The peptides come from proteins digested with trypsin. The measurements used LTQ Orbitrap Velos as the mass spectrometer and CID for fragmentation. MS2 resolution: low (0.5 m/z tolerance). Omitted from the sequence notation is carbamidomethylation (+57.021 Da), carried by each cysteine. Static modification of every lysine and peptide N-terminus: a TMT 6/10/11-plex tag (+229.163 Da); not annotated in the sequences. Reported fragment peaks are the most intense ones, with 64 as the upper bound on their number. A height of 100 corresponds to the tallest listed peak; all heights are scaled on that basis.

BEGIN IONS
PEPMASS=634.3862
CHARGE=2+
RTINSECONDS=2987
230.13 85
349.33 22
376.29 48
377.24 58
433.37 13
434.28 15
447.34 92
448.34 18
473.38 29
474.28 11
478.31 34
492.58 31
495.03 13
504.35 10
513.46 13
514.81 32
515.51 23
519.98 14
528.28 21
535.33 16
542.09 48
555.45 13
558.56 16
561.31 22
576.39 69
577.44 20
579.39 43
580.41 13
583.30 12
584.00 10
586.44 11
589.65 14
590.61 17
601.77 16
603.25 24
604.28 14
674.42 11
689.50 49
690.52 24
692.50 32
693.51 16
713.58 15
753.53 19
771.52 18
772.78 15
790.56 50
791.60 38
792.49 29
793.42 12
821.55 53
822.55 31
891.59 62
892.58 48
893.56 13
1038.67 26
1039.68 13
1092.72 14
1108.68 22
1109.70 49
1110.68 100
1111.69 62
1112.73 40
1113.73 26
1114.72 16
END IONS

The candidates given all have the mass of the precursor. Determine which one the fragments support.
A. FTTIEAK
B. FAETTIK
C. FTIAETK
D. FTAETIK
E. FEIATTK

Choice A, FTTIEAK. Matched b and y ions per candidate: 12 for A, 7 for B, 7 for C, 7 for D and 6 for E.

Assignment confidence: confident
Labelled peaks:
349.33: a1
376.29: y1
377.24: b1
447.34: y2
448.34: y2 M+1
478.31: b2
561.31: b3-H2O
576.39: y3
577.44: y3 M+1
579.39: b3
580.41: b3 M+1
674.42: b4-H2O
689.50: y4
690.52: y4 M+1
692.50: b4
693.51: b4 M+1
790.56: y5
821.55: b5
822.55: b5 M+1
891.59: y6